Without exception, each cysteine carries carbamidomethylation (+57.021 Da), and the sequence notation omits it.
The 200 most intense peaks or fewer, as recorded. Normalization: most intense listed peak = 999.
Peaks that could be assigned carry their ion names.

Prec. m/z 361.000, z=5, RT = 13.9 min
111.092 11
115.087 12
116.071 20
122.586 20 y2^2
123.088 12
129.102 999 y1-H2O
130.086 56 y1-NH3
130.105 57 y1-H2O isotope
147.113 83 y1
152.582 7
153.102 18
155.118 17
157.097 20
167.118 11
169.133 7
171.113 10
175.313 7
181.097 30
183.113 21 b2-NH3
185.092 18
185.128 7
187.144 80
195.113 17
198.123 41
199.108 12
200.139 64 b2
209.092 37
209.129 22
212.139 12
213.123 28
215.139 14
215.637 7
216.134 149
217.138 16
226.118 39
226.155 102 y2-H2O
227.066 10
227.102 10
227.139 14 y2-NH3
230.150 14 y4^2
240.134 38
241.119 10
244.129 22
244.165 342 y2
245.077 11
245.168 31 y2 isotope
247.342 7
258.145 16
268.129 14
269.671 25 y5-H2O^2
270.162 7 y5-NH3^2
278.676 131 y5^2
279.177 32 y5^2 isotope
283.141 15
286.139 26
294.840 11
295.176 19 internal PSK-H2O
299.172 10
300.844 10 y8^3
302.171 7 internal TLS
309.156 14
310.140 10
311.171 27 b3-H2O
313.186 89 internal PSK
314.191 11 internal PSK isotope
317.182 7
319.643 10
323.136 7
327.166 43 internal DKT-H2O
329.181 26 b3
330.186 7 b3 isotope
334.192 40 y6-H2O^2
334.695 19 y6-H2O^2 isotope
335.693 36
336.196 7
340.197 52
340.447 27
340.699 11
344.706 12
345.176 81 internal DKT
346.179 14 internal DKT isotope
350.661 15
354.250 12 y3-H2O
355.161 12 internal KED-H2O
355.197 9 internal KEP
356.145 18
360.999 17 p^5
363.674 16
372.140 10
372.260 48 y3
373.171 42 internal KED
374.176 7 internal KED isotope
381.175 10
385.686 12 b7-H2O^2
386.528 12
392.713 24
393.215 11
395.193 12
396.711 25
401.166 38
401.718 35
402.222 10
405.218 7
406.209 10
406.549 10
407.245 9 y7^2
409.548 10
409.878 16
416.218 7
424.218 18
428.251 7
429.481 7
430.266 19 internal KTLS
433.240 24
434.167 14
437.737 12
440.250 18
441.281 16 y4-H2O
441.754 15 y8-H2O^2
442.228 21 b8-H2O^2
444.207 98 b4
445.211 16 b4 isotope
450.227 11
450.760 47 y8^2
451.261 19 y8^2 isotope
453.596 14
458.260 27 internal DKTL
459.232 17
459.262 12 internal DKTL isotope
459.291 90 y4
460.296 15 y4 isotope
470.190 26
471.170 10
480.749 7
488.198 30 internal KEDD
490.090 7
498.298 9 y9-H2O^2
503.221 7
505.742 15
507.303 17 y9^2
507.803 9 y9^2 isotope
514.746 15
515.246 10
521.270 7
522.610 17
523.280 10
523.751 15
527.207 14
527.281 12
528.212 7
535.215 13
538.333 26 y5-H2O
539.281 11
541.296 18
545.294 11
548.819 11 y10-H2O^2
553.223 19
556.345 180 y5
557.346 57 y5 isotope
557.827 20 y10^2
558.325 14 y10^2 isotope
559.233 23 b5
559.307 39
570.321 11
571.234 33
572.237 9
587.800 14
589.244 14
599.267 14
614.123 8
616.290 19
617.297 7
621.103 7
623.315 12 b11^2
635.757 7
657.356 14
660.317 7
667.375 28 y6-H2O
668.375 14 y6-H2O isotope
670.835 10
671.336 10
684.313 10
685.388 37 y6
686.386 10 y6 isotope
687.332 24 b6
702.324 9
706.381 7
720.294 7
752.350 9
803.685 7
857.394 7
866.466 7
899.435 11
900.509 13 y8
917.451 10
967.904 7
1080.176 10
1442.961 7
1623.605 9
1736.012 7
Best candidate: AKEDDKTLSKEPSKPK
Reliability: 99%
PTMs: none; Theoretical neutral mass: 1799.9629 Da; Explained intensity: 62%; Backbone bonds with an ion: 14 of 15; Source protein: Neurofilament heavy polypeptide (NEFH, P12036); Location: 975-990; Species: Homo sapiens; Residues whose order the peaks leave open: A1-K2

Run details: Sample: Homo sapiens. Sample conditions: clinical group: histologically normal; time: adult; material: spinal cord; extract: basic reversed-phase peptide fractionation; method: basic reversed-phase fractionation, LTQ Orbitrap Elite; fraction: 09. Proteins were cut into peptides with trypsin. Fragmentation by HCD.